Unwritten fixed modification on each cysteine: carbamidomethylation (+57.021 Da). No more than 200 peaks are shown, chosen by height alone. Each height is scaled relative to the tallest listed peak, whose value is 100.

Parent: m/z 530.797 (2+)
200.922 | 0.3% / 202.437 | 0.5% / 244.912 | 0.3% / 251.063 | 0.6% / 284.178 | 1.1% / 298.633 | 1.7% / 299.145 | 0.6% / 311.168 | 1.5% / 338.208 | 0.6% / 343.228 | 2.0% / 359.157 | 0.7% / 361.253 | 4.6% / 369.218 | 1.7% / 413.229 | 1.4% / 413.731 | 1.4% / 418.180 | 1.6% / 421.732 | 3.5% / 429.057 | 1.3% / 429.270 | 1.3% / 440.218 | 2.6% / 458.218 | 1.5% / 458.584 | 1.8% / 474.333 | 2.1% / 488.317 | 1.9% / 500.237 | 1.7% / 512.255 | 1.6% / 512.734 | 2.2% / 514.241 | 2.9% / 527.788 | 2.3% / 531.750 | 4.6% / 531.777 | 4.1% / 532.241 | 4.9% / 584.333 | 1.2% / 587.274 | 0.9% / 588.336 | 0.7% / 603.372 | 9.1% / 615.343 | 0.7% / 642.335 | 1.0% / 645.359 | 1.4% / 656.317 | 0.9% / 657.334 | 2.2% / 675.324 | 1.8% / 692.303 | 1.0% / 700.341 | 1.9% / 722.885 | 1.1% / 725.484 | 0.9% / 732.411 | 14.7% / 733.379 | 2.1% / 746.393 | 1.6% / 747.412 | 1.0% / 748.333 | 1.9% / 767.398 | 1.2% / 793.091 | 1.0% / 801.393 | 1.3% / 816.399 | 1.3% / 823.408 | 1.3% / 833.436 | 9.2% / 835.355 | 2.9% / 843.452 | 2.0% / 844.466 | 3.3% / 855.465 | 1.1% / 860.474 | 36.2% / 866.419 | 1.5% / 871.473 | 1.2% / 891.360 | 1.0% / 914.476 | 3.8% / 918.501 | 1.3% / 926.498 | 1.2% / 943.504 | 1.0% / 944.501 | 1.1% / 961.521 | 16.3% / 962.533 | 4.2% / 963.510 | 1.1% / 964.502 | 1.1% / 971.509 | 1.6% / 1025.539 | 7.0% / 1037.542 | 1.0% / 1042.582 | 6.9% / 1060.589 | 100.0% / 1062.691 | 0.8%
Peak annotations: 474.333 is y3 +IK[+86.0368]K, 603.372 is y4 +E, 732.411 is y5 +E, 860.474 is y6 +Q, 961.521 is y7 +T, 458.218 is b4, 587.274 is b5 +E, 700.341 is b6 +I, 914.476 is b7 +K[+86.0368], 843.452 is y6-NH3, 421.732 is y6-H2O^2, 943.504 is y7-H2O, 944.501 is y7-NH3, 311.168 is b3-H2O, 440.218 is b4-H2O, 1060.589 is prec, 359.157 is int TQE, 500.237 is int QEEI, 962.533 is y7 13C
Best match: VTQEEIK[+86.0368]K [strong, 85%]; or VTQEEIKK[+86.0368] [very weak, 5%]
PTMs: hydroxyisobutyrylation on K7
Monoisotopic mass: 1059.5812 Da
Bonds covered: 7 of 7
Residues the ladder does not order: none

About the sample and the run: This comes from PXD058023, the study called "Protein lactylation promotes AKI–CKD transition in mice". organism=Mus musculus. The sample: material: kidney. Protease used: trypsin. Tandem mass spectra were obtained on timsTOF Pro. Charge deconvolution was applied to those fragments whose charge was readable.